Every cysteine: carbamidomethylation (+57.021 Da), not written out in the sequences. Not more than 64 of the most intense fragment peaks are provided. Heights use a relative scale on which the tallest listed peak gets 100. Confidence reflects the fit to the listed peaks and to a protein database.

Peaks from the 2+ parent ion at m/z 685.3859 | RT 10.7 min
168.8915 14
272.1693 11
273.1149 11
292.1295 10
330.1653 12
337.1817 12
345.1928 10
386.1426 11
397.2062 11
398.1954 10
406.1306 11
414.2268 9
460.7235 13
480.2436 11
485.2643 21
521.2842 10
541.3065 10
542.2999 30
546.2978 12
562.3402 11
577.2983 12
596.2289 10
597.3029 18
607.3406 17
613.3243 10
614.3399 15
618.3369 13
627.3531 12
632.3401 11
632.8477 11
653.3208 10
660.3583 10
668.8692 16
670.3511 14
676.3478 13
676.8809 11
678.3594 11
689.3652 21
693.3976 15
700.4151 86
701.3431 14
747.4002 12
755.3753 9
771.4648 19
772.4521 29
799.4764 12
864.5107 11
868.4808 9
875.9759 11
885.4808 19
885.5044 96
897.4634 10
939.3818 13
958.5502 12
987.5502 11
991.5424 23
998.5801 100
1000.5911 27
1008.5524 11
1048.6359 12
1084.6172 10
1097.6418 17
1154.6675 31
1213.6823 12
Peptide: NTGVINAPETILK
ID confidence: almost certain, 99%
Chemical formula: C60H104N16O20
Precursor mass error: -2.9 ppm
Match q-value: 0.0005
Precursor neutral mass: 1368.757 Da
Peak identities:
168.8915 14 none
272.1693 11 none
273.1149 11 b3
292.1295 10 none
330.1653 12 none
337.1817 12 none
345.1928 10 none
386.1426 11 none
397.2062 11 none
398.1954 10 none
406.1306 11 none
414.2268 9 none
460.7235 13 none
480.2436 11 none
485.2643 21 b5
521.2842 10 none
541.3065 10 none
542.2999 30 none
546.2978 12 none
562.3402 11 none
577.2983 12 none
596.2289 10 none
597.3029 18 none
607.3406 17 none
613.3243 10 none
614.3399 15 none
618.3369 13 none
627.3531 12 none
632.3401 11 none
632.8477 11 none
653.3208 10 b7-NH3
660.3583 10 none
668.8692 16 none
670.3511 14 b7
676.3478 13 none
676.8809 11 prec-NH3^2
678.3594 11 none
689.3652 21 none
693.3976 15 none
700.4151 86 y6
701.3431 14 none
747.4002 12 none
755.3753 9 none
771.4648 19 y7
772.4521 29 none
799.4764 12 none
864.5107 11 none
868.4808 9 y8-NH3
875.9759 11 none
885.4808 19 none
885.5044 96 y8
897.4634 10 none
939.3818 13 none
958.5502 12 none
987.5502 11 none
991.5424 23 none
998.5801 100 y9
1000.5911 27 none
1008.5524 11 none
1048.6359 12 none
1084.6172 10 none
1097.6418 17 y10
1154.6675 31 y11
1213.6823 12 none

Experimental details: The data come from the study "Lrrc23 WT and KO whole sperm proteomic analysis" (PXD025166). Derived from Mus musculus. Conditions of this sample: material: sperm; genotype: Lrrc23 knockout; extract: urea lysate, trypsin digest. Enzyme: trypsin. MS/MS acquired on timsTOF Pro.